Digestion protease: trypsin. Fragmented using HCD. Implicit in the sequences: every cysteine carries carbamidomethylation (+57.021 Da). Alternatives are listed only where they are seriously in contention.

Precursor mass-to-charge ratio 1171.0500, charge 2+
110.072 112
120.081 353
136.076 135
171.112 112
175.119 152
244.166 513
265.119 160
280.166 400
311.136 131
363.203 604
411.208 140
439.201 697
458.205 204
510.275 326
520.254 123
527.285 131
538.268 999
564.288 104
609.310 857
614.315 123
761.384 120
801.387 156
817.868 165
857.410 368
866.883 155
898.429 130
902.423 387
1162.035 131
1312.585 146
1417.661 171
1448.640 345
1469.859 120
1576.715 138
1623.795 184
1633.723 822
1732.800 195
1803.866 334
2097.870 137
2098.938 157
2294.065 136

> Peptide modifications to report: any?
Yes. What should be reported: cyclisation to pyroglutamate on the N-terminus.

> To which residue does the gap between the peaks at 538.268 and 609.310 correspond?
With a residue mass of 71.037, alanine (A) matches the gap of 71.042.

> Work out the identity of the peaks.
110.072 → imm. H
120.081 → imm. F
136.076 → imm. Y
171.112 → internal VA
244.166 → y2
280.166 → a3
411.208 → a4
439.201 → b4
510.275 → a5
520.254 → b5-H2O
527.285 → y5
538.268 → b5
609.310 → b6
614.315 → y6
761.384 → y7
866.883 → y15²⁺
902.423 → y16²⁺
1162.035 → p-H2O²⁺
1417.661 → b13
1448.640 → y12
1576.715 → y13
1633.723 → y14
1732.800 → y15

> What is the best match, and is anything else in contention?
{"(-17.03)-QPVMVAVGQHEEEYFSGPEPK": "99%"}

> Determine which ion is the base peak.
m/z 538.268, ion b5, the first 5 residues (QPVMV), charge 1+.